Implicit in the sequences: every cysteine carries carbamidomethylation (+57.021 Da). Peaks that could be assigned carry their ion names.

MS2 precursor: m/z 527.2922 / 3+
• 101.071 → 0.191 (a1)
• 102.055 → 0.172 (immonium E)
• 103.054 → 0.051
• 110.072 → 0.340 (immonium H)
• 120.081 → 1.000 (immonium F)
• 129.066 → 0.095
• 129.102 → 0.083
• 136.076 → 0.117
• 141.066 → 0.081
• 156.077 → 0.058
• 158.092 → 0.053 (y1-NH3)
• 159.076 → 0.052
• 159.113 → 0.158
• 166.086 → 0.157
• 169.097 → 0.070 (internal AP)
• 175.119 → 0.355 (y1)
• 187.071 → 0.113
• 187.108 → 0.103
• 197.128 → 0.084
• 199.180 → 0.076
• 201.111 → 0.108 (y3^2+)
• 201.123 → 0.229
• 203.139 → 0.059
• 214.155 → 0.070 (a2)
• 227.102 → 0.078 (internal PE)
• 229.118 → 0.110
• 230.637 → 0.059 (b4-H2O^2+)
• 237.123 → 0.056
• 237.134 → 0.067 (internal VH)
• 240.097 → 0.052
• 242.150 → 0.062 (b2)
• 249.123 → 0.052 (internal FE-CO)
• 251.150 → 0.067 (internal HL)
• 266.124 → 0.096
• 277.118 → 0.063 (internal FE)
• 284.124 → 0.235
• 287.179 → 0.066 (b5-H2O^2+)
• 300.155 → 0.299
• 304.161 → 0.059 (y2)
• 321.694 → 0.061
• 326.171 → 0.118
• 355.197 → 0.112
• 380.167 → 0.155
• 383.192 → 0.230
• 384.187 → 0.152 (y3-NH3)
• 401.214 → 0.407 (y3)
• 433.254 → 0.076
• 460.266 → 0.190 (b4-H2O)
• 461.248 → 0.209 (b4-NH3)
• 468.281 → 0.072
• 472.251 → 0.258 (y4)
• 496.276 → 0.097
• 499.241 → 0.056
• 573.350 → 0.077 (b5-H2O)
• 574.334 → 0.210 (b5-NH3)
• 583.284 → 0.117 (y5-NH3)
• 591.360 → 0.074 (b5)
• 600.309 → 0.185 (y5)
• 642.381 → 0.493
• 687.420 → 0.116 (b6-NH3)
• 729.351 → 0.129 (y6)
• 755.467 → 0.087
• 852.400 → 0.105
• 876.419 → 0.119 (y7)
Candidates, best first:
  QLVHLLFEQAPER (99%)
Chemical formula: C72H114N20O20 | Monoisotopic mass: 1578.8518 Da | Matched intensity: 56% | Backbone bonds with an ion: 9 of 12 | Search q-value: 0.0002 | Source protein: Large ribosomal subunit protein bL17 (rplQ, Q31L31) | Location: 74-86 | Protein's organism: Synechococcus elongatus | Measured neutral mass: 1578.855 Da | Residues the ladder does not order: Q1-L2, V3-L5

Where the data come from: The sample under study is from Synechococcus elongatus PCC 7942 = FACHB-805. Recorded for this sample: strain: PCC 7942; material: isolated thylakoid membranes; genotype: wild type; medium: BG11; treatment: growth light (40 µmol photons m-2 s-1); time: 14 days. Proteolysis was carried out with trypsin. The instrument in this experiment was Q Exactive.